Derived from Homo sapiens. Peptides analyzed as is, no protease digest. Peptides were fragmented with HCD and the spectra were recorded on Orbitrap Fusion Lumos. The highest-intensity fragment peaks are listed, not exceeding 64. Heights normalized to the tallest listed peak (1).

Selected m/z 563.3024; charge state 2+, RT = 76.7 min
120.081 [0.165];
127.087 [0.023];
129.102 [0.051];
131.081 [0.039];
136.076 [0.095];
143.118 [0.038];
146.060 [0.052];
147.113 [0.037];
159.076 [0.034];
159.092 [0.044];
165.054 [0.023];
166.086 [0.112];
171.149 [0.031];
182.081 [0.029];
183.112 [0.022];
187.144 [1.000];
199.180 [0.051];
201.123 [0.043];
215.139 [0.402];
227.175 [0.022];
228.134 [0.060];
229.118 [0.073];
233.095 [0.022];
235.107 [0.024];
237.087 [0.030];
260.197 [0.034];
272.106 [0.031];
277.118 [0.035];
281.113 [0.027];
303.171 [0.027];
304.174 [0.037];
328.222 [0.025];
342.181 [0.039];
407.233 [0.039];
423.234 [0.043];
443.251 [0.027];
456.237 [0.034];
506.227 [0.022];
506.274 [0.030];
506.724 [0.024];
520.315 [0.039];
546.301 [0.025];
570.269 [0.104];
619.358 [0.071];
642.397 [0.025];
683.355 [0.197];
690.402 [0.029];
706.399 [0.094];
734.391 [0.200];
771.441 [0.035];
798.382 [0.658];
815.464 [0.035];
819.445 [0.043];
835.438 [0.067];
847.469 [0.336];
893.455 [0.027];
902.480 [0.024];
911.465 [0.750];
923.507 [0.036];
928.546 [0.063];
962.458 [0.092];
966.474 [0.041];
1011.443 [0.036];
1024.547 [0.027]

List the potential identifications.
{"TLIDIM[Oxidation]TRF": "high, 99%"}

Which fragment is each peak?
y_1	166.086
y_3	423.234
y_4	570.269
y_5	683.355
y_5 2+	342.181
y_6	798.382
y_7	911.465
y_7 2+	456.237
y_8	1024.547
b_2	215.139
b_3	328.222
b_4	443.251
y_4-CH4SO	506.274
y_5-CH4SO	619.358
y_7-CH4SO	847.469
y_7-H2O	893.455
a_2	187.144
internal LI-CO	199.180
internal ID-CO	201.123
internal LI	227.175
internal ID	229.118
imm. F	120.081

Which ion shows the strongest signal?
Ion: a_2. m/z: 187.144. Corresponds to the first 2 residues (TL), charge 1+, minus CO.

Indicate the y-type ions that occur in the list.
y1, y3, y4, y5, y6, y7 and y8.

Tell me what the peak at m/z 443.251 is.
m/z 443.251 is labelled b_4, which refers to the first 4 residues (TLID), charge 1+.